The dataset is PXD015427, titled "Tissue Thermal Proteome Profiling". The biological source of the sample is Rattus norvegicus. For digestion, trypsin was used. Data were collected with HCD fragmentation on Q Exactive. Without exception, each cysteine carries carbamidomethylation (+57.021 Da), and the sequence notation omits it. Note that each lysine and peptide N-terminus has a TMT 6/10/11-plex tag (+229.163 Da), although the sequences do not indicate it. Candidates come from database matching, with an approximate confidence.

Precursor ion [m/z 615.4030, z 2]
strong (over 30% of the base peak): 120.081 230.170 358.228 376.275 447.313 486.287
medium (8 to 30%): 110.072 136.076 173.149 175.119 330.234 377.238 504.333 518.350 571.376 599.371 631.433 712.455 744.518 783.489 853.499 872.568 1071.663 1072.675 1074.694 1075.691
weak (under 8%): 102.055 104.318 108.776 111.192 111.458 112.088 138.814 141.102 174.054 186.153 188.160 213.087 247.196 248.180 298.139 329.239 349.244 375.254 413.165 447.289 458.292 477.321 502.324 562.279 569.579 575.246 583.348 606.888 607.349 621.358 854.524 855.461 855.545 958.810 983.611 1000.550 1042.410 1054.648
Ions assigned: intact tag 230.170, a1 330.234, b1 358.228, y1 376.275, y2 447.313, a2 458.292, b2 486.287, y3 518.350, a3 571.376, b3 599.371, precursor-17^2 606.888, y4 631.433, b4 712.455, y5 744.518, b5 783.489, b6 854.524, y6-17 855.545, y6 872.568
Proposed sequence: QQLLAAK, 0.99
PTMs: only the fixed ones | Formula: C50[13C]8H102N12[15N]2O14 | Calculated monoisotopic mass: 1228.7909 Da | Precursor mass error: +0.4 ppm | Share of listed intensity explained: 58% | Bond coverage: 6 of 6 | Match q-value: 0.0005 | Protein match: Golgin subfamily A member 1 (Golga1, A6JEW1) | Residues: 336-342 | Taxon: Rattus norvegicus | Residues whose order the peaks leave open: none